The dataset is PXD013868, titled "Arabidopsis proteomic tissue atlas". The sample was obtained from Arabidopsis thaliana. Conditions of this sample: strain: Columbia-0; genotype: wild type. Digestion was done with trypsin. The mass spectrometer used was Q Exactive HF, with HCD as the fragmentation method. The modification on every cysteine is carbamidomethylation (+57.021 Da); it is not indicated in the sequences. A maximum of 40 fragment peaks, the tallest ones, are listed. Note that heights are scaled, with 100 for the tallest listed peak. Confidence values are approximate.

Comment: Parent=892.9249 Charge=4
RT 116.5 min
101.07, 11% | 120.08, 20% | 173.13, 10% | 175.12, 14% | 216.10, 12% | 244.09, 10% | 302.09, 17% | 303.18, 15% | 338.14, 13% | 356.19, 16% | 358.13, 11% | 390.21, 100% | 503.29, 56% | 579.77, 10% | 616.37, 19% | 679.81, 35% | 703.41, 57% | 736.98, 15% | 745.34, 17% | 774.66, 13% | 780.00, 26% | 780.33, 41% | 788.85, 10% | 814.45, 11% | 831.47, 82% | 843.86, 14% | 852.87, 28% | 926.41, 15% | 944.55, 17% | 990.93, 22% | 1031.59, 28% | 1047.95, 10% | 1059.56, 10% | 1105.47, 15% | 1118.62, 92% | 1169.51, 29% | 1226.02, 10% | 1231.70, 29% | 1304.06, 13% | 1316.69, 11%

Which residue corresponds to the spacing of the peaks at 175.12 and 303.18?
A gap of 128.06 fits glutamine (Q), residue mass 128.06.

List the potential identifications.
#1 AEHFSRPAFDAEMSQFENNEISSIQSLISQR 0.99

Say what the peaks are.
175.12 (y1), 303.18 (y2), 390.21 (y3), 503.29 (y4), 616.37 (y5), 703.41 (y6), 831.47 (y7), 944.55 (y8), 1031.59 (y9), 1118.62 (y10), 1231.70 (y11), 338.14 (b3), 579.77 (b10 2+), 679.81 (b12 2+), 745.34 (b13 2+), 788.85 (b14 2+), 852.87 (b15 2+), 926.41 (b16 2+), 990.93 (b17 2+), 1047.95 (b18 2+), 736.98 (b19 3+), 1169.51 (b20 2+), 780.00 (b20 3+), 1226.02 (b21 2+), 814.45 (y7-NH3), 780.33 (b14-NH3 2+), 843.86 (b15-H2O 2+), 1304.06 (b23-H2O 2+), 216.10 (int. SQ), 244.09 (int. EN), 358.13 (int. ENN), 101.07 (Q immonium), 120.08 (F immonium)

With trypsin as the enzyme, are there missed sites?
None present.